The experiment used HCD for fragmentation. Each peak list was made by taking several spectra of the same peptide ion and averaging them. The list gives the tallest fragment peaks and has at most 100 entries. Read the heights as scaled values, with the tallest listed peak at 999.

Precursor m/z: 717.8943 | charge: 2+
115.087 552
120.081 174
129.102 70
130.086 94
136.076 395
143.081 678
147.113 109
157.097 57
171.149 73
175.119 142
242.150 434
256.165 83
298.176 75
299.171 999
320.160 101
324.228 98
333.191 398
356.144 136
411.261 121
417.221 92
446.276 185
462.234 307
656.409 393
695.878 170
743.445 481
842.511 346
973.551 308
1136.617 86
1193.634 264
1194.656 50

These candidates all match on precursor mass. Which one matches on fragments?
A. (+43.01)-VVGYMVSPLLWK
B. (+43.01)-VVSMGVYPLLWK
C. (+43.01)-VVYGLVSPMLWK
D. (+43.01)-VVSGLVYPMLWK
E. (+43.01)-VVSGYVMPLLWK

A

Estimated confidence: 0.99
Fragment assignments: y(1) = 147.113, y(2) = 333.191, y(3) = 446.276, y(5) = 656.409, y(6) = 743.445, y(7) = 842.511, y(8) = 973.551, y(9) = 1136.617, y(10) = 1193.634, b(1) = 143.081, b(2) = 242.150, b(3) = 299.171, b(4) = 462.234, y(1)-H2O = 129.102, y(1)-NH3 = 130.086, a(1) = 115.087, int VG = 157.097, int SPL = 298.176, int VGY = 320.160, int PLL = 324.228, int SPLL = 411.261, imm Y = 136.076, y(10)+i = 1194.656